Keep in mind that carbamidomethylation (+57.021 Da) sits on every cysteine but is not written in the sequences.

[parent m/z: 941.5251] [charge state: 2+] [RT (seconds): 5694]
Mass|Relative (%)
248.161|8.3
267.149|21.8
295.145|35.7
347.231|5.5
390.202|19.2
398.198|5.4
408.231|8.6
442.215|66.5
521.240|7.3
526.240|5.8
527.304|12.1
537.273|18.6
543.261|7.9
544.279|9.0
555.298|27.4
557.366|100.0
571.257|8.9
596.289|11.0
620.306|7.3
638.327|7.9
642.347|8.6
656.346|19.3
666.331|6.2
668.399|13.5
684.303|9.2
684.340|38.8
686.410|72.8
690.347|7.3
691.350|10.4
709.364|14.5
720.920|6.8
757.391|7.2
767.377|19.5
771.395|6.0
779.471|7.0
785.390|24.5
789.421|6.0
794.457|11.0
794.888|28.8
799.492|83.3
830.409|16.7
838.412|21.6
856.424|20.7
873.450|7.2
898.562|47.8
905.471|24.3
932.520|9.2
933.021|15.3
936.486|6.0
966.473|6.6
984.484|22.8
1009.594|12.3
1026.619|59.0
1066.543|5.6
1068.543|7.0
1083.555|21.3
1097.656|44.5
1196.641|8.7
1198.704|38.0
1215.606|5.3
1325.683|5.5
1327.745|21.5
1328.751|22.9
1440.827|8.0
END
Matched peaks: nothing assigned
Suggested sequence: unassigned

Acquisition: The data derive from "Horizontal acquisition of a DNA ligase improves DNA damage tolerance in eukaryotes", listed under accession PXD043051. The sample material stems from Adineta vaga. Sample details: material: whole animal soluble protein extract. The protease used was trypsin. The instrument was timsTOF Pro.